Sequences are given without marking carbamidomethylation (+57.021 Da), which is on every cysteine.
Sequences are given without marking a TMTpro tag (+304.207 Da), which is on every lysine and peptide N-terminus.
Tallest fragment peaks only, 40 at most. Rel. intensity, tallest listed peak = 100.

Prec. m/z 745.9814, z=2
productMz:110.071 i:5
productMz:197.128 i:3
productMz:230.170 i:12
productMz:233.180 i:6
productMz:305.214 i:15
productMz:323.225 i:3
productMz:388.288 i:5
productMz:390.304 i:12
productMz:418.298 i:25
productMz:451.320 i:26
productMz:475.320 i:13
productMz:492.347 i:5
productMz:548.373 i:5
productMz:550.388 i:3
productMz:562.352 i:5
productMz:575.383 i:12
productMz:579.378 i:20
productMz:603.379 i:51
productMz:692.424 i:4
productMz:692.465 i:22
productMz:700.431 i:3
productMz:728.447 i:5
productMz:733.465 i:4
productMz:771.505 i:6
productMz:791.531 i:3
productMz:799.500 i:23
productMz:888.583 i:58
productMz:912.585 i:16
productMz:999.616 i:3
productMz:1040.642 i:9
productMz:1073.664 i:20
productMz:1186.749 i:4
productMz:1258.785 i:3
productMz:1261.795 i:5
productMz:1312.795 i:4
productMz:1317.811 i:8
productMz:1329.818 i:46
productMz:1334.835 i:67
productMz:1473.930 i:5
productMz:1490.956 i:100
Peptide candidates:
1. IGQPVIQK, 0.99
Theoretical neutral mass: 1489.9477 Da | Matched intensity: 69% | Backbone bonds with an ion: 7 of 7 | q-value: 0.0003 | Source protein: Tissue factor (F3, P42533) | Protein's organism: Rattus norvegicus | Precursor neutral mass: 1489.948 Da
Peak labels:
mz,ion
1490.956,prec
888.583,y5
603.379,b3
451.320,y1
418.298,b1
799.500,b5
692.465,y3
1073.664,y7
579.378,y2
912.585,b6
305.214,intact tag
475.320,b2
390.304,a1
575.383,a3
1040.642,b7
771.505,a5
562.352,y2-NH3
700.431,b4
197.128,int. PV
999.616,y6-NH3
791.531,y4

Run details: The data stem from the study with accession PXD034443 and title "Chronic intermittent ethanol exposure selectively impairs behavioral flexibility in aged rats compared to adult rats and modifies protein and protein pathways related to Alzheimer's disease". Sample source (organism): Rattus norvegicus. The peptides result from digestion with trypsin. Analysis was carried out on Q Exactive HF.